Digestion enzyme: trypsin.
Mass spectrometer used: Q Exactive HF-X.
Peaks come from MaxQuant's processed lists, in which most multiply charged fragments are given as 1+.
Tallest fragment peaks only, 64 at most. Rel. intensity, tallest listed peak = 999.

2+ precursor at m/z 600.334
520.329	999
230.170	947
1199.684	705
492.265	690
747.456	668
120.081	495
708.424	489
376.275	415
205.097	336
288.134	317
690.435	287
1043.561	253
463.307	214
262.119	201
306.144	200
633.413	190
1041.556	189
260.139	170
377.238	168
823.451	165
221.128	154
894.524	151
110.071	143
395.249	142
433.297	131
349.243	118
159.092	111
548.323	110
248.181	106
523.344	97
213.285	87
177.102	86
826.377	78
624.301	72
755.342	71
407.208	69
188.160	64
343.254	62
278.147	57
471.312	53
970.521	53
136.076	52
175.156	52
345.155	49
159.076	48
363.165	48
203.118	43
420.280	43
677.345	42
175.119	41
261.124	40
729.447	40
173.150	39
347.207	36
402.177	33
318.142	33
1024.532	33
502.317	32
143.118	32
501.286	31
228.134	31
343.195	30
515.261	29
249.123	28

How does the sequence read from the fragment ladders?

Precursor at m/z 600.334 and 2+, hence neutral mass 1198.653 Da.

The y ions, taken from the C-terminus, build up from water plus a proton (19.018):
y1 376.275: +357.257 = K(+229.16)
y2 463.307: +87.032 = S
y3 520.329: +57.022 = G
y4 633.413: +113.084 = L/I
y5 690.435: +57.022 = G
y6 747.456: +57.021 = G
y7 894.524: +147.068 = F
What is left from the last y ion to MH+: 305.14 = a gap, not read here

From a start of one proton (1.007), the b ions read from the N-terminal end:
b2 205.097: +204.090 = maybe F + G; order not shown
b3 306.144: +101.047 = T

These singly charged ions give only part of the sequence: [204.090]TFGGLGSK[TMT6plex]. L stands for leucine or isoleucine, which have the same mass.

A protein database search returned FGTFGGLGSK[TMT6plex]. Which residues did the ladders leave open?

FG accounts for the 204.090 gap (calc. 204.090).
Total: 1198.655 Da calculated, 1198.653 Da from the precursor.

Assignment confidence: very strong
Fragment annotation: 376.275 [y1] | 463.307 [y2] | 520.329 [y3] | 633.413 [y4] | 690.435 [y5] | 747.456 [y6] | 894.524 [y7] | 205.097 [b2] | 306.144 [b3] | 502.317 [y3-H2O] | 729.447 [y6-H2O] | 288.134 [b3-H2O] | 177.102 [a2] | 278.147 [a3] | 159.076 [int(GT)] | 221.128 [int(TF-CO)] | 228.134 [int(GGL)] | 249.123 [int(TF)] | 262.119 [int(FGG)] | 363.165 [int(GTFG)] | 120.081 [imm. F] | 230.170 [whole tag]